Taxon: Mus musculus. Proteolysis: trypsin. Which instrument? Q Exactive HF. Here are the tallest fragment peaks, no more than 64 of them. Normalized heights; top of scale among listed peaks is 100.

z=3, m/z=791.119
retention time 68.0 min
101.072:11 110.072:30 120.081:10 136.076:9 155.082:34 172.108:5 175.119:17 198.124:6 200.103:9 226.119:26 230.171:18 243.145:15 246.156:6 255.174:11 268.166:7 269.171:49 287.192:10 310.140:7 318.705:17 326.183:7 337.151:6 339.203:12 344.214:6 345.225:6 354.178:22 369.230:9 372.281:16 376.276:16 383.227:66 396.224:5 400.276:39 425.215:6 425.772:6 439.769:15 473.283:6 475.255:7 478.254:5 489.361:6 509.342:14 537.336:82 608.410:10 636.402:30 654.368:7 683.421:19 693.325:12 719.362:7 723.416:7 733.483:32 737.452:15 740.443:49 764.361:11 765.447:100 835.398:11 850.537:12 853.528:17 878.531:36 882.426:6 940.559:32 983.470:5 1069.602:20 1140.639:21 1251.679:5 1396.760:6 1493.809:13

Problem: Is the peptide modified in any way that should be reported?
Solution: Yes. Present: a TMT 6/10/11-plex tag on the N-terminus.

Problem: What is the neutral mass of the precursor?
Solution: 2370.335 Da. Working: subtract the proton mass 1.00728 from the m/z, then multiply by 3.

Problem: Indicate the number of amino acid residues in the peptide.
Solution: Residues: 21.

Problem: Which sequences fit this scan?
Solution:
* [TMT6plex]-GIHVEIPGAQAESLGPLQVAR (0.99)

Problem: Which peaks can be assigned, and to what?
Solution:
| m/z | ion |
|---|---|
| 101.072 | immonium Q |
| 110.072 | immonium H |
| 155.082 | PG internal |
| 172.108 | AQ-CO internal |
| 175.119 | y1 |
| 200.103 | AQ internal |
| 226.119 | PGA internal |
| 230.171 | tag ion |
| 246.156 | y2 |
| 268.166 | IPG internal |
| 269.171 | b3(2+) |
| 287.192 | b1 |
| 318.705 | b4(2+) |
| 339.203 | PLQ internal |
| 345.225 | y3 |
| 354.178 | PGAQ internal |
| 372.281 | a2 |
| 383.227 | b5(2+) |
| 396.224 | GPLQ internal |
| 400.276 | b2 |
| 425.215 | PGAQA internal |
| 439.769 | b6(2+) |
| 473.283 | y4 |
| 509.342 | a3 |
| 537.336 | b3 |
| 608.410 | a4 |
| 636.402 | b4 |
| 683.421 | y6 |
| 723.416 | y7-NH3 |
| 737.452 | a5 |
| 740.443 | y7 |
| 765.447 | b5 |
| 850.537 | a6 |
| 853.528 | y8 |
| 878.531 | b6 |
| 940.559 | y9 |
| 1069.602 | y10 |
| 1140.639 | y11 |
| 1251.679 | y12-NH3 |
| 1396.760 | y14 |
| 1493.809 | y15 |

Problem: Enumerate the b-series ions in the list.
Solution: b1, b2, b3, b4, b5 and b6.

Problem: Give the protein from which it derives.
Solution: Electron transfer flavoprotein subunit beta (Etfb, Q9DCW4), residues 86 to 106 (shared; other genes: 1).

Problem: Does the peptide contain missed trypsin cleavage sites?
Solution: None.